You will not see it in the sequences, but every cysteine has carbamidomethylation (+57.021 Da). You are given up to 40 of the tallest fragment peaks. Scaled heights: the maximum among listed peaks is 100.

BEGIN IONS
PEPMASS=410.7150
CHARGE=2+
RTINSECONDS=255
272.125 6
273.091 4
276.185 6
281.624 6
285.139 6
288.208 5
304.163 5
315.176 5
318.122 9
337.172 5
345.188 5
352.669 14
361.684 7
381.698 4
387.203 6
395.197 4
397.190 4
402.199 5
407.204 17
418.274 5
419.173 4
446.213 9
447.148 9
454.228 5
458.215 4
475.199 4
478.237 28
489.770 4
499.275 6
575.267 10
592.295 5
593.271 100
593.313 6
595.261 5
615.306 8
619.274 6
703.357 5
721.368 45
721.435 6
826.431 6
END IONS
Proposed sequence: VKDAMEK
Match probability: 0.85
Modifications: none
Error: -0.7 ppm
Bond coverage: 4 of 6
Precursor neutral mass: 819.415 Da
Stretches of unproven order: M5-K7
Annotated peaks:
- y5, 593.27
- y6, 721.37
- y4, 478.24
- y3, 407.20
- y6-NH3^2, 352.67
- p-NH3^2, 402.20
- y6-H2O, 703.36

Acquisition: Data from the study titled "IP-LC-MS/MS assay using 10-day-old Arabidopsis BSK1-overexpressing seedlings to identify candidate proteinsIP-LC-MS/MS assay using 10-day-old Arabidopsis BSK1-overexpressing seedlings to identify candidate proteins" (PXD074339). The sample material stems from Arabidopsis thaliana. Conditions of this sample: material: seedlings; time: 10 days; extract: anti-GFP immunoprecipitation. Proteolysis was carried out with trypsin. MS/MS on timsTOF Pro, fragmentation by CID.